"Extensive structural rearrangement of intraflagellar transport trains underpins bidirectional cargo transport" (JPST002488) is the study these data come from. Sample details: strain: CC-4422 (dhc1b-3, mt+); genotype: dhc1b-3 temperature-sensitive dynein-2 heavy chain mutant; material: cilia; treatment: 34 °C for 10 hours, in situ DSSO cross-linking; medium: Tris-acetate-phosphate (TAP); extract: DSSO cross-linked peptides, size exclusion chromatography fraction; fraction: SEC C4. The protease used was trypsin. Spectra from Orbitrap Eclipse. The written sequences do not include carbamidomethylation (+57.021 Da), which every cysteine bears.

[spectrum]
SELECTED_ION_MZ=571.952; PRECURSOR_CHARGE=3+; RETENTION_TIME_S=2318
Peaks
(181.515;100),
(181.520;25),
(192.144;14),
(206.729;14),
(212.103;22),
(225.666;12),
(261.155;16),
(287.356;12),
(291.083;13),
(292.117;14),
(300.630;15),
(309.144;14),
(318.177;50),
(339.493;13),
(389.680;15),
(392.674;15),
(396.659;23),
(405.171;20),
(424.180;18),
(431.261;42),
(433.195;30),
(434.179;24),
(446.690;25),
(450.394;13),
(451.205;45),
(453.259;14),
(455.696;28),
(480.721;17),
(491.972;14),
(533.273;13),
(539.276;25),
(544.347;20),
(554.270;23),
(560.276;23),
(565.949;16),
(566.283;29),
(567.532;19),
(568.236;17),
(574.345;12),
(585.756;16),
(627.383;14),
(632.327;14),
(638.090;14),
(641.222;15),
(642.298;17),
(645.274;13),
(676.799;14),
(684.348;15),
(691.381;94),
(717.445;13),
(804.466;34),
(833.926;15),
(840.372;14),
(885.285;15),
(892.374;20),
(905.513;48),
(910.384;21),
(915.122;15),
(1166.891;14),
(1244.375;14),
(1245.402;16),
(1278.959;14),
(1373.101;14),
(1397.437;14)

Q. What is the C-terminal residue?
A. K, that is, lysine.

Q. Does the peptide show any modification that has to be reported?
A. Yes, the following: oxidation on M7 and oxidation on M10.

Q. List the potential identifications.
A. QHANPNM[Oxidation]TIM[Oxidation]LIGNK - 99%

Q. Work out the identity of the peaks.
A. int NP = 212.103, y(2) = 261.155, y(3) = 318.177, b(7)-NH3^2 = 396.659, b(7)^2 = 405.171, y(4) = 431.261, b(4)-H2O = 433.195, b(4)-NH3 = 434.179, b(8)-H2O^2 = 446.690, b(4) = 451.205, y(8)^2 = 453.259, b(8)^2 = 455.696, y(5) = 544.347, prec-H2O^3 = 565.949, prec-H2O^3 isotope = 566.283, b(10)^2 = 585.756, y(6)-CH4SO = 627.383, y(11)^2 = 632.327, b(11)^2 = 642.298, b(6)-NH3 = 645.274, y(6) = 691.381, y(7) = 804.466, b(8)-H2O = 892.374, y(8) = 905.513, b(8) = 910.384

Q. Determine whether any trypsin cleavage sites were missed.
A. Missed cleavages: none.

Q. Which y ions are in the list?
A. y2, y3, y4, y5, y6, y7, y8 and y11.

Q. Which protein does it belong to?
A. GTP-binding protein YPTC4 (YPTC4, Q39570), residues 106 to 120; number of other genes with the same peptide: 1.